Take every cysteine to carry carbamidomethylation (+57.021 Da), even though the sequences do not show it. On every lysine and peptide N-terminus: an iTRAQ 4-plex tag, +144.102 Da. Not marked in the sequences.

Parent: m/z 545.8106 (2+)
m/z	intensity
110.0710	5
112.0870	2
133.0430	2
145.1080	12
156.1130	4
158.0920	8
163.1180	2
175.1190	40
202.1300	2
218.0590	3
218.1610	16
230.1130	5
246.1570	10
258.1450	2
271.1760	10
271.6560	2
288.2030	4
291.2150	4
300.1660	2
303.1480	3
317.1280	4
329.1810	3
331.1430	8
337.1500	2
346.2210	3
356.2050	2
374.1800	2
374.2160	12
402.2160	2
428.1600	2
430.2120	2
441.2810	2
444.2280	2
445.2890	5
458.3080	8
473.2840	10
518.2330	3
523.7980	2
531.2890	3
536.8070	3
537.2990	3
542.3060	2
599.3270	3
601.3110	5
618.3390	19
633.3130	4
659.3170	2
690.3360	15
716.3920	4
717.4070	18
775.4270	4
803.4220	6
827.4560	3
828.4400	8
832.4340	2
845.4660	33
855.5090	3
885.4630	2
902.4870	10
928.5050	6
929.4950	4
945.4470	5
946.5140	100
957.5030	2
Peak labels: 175.1190: y1, 288.2030: y2, 458.3080: y4, 618.3390: y5, 717.4070: y6, 845.4660: y7, 246.1570: b1, 374.2160: b2, 473.2840: b3, 633.3130: b4, 690.3360: b5, 803.4220: b6, 158.0920: y1-NH3, 271.1760: y2-NH3, 441.2810: y4-NH3, 601.3110: y5-NH3, 828.4400: y7-NH3, 356.2050: b2-H2O, 218.1610: a1, 346.2210: a2, 445.2890: a3, 775.4270: a6, 536.8070: precursor-H2O^2+, 537.2990: precursor-NH3^2+, 218.0590: int. CG, 317.1280: int. VCG, 331.1430: int. CGI, 430.2120: int. VCGI, 444.2280: int. CGIL, 112.0870: immonium R-NH3, 133.0430: immonium C(cam), 145.1080: tag ion
Call: TQVCGILR
Confidence: confident, 99%
Also possible: none
Mods: only the fixed ones | Molecular formula: C43[13C]3H83N14[15N]O13S | Monoisotopic mass: 1089.6086 Da | Precursor mass error: -1.8 ppm | Bond coverage: 7 of 7 | Residues the ladder does not order: none

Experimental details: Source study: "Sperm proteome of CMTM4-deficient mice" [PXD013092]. Source species: Mus musculus. Sample details: material: sperm; itraq mix: Cmtm4 knockout and wild type. Proteins were cut into peptides with trypsin. Spectra were acquired on Q Exactive.